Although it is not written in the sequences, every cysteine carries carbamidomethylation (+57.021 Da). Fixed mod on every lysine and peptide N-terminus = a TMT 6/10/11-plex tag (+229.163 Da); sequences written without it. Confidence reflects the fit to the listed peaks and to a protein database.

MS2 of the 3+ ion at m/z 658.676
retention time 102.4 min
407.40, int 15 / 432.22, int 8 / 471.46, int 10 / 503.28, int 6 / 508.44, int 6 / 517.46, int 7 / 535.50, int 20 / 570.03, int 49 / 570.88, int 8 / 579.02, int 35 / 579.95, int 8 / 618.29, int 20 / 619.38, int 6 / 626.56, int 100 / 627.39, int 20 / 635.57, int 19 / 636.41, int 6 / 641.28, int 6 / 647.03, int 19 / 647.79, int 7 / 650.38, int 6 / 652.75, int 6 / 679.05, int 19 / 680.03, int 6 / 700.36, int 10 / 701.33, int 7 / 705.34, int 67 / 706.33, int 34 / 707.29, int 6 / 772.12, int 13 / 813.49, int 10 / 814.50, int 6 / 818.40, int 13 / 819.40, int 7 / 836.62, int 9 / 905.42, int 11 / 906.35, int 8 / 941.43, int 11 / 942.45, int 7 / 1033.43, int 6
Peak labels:
mz,ion
432.22,y3
503.28,y4
618.29,y5
705.34,y6
818.40,y7
905.42,y8
1033.43,y9
517.46,y9^2
700.36,b4
813.49,b5
407.40,b5^2
941.43,b6
535.50,b7^2
579.02,b8^2
635.57,b9^2
679.05,b10^2
772.12,b12^2
836.62,b13^2
508.44,y9-H2O^2
570.03,b8-H2O^2
626.56,b9-H2O^2
471.46,b2 or b6^2
652.75,p-H2O^3
619.38,y5 13C
706.33,y6 13C
814.50,b5 13C
819.40,y7 13C
942.45,b6 13C
Peptide: QIS(fo)NLQQSISDAEQR - high, 85%
Formula: C78[13C]4H137N24[15N]O31; Calculated monoisotopic mass: 1973.0017 Da; Observed mass: 1973.006 Da; Order taken from the database: Q1-N4, Q14-R15

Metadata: The material is from Homo sapiens. The study characterises ABD957, a selective covalent inhibitor of ABHD17 depalmitoylases, and its effects on N-Ras and proteome-wide protein palmitoylation in NRAS-mutant acute myeloid leukemia cells. OCI-AML3 cells were treated with inhibitors (for example ABD957 or Palmostatin M) and metabolically labelled in situ with the alkyne fatty acid probe 17-ODYA. Labelled proteins were then enriched and quantified by LC-MS. Sample conditions: strain: OCI-AML3; material: cells. Proteins were digested with trypsin. Fragmentation = CID. The fragment scans are low resolution (about ±0.5 m/z).